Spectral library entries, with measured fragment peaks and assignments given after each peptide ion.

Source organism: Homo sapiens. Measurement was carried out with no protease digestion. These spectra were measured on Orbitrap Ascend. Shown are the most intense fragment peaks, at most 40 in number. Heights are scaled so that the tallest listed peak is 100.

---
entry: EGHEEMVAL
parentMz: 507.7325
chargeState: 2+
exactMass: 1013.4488
mz_array: [713.257,812.325,132.102,203.139,626.315,243.134,754.374,883.366,497.272,582.216,426.235,643.341,695.247,188.071,339.203,564.206,866.392,197.129,241.082,784.297,145.097,794.314,453.172,183.149,751.384,784.331,608.304,654.332,324.132,481.241,864.467,205.098,329.145,173.092,150.058,258.109,298.177,110.071,637.261,331.099]
intensity_array: [100,91,64,46,45,45,41,37,36,30,29,28,28,19,18,17,16,16,14,13,13,12,12,11,10,10,10,10,9,9,9,9,8,8,8,8,8,7,7,7]
assignment: ["b6","b7","y1","y2",null,null,null,"b8",null,"b5",null,null,"b6-H2O",null,null,"b5-H2O",null,null,null,null,null,"b7-H2O","b4",null,null,"a7",null,null,"b3",null,null,null,null,null,null,null,null,"Imm-H",null,null]
Est. probability: 0.99

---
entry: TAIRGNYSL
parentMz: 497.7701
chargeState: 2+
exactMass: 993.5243
mz_array: [734.345,776.408,120.081,129.102,691.280,862.436,219.133,132.102,774.380,440.731,845.426,748.410,706.351,822.447,374.709,808.368,136.076,479.188,145.097,528.232,618.370,191.118,613.341,880.454,173.129,439.748,201.123,1087.493,135.034,488.757,363.123,1059.463,835.440,875.405,157.134,283.130,692.272,762.315,488.265,401.199]
intensity_array: [100,97,96,74,65,59,59,59,58,53,53,51,50,48,45,42,41,35,34,33,33,33,31,30,29,29,27,24,24,22,21,20,19,18,18,18,18,18,17,16]
assignment: [null,"b7",null,null,null,null,"y2","y1",null,null,"b8-H2O","a7",null,"y7",null,null,"Imm-Y",null,"a2",null,null,null,"b6",null,null,null,"y2-H2O",null,null,null,null,null,null,null,null,null,null,null,null,null]
Est. probability: 0.99

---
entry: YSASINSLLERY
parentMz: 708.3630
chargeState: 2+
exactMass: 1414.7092
mz_array: [133.086,894.471,136.076,1165.621,1094.595,1007.555,177.112,1252.655,118.123,375.202,120.081,419.228,331.174,233.092,223.108,135.035,580.311,463.255,591.349,182.082,155.071,283.130,438.902,416.710,113.059,551.305,226.120,409.174,152.057,165.054,239.149,197.117,189.587,137.448,159.092,155.609]
intensity_array: [100,77,71,61,39,38,31,30,28,27,27,24,24,23,22,21,18,17,17,17,16,15,14,13,13,13,13,12,12,12,12,12,11,11,11,9]
assignment: [null,"y7","Imm-Y","y10","y9","y8",null,"y11",null,null,null,null,null,"b2-H2O","a2",null,"y4",null,null,"y1",null,null,null,null,null,null,null,"b4",null,null,null,null,null,null,null,null]
Est. probability: 0.99